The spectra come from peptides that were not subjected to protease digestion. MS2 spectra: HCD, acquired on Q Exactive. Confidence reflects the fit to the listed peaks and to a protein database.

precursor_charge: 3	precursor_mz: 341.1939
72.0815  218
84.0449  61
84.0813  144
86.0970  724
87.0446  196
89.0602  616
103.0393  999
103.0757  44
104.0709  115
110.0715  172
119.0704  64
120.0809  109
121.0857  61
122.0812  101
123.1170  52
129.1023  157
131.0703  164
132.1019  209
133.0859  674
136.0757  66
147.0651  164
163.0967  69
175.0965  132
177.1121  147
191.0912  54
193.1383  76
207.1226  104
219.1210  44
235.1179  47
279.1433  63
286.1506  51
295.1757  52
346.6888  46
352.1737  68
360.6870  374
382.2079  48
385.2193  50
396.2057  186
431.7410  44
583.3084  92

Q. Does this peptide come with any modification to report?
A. Nope.

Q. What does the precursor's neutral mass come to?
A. 1020.560 Da, found by subtracting 1.00728 from the m/z and multiplying the difference by 3.

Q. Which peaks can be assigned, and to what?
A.
m/z 132.10: y1
m/z 583.31: b5
m/z 360.69: b6++
m/z 396.21: b7++
m/z 219.12: b4-NH3++
m/z 352.17: b6-NH3++
m/z 72.08: imm(V)
m/z 84.04: imm(E-H2O)
m/z 84.08: imm(K-NH3)
m/z 86.10: imm(L/I)
m/z 110.07: imm(H)

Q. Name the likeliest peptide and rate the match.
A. KDLPEHAVL
Posterior probability: 95%

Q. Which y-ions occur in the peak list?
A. y1.

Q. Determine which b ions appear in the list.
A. b5, b6 and b7.

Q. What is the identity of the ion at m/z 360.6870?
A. m/z 360.6870 corresponds to b6++, i.e. the first 6 residues (KDLPEH), charge 2+.

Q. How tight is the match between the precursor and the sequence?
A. The expected m/z is 341.1941, making the error -0.5 ppm.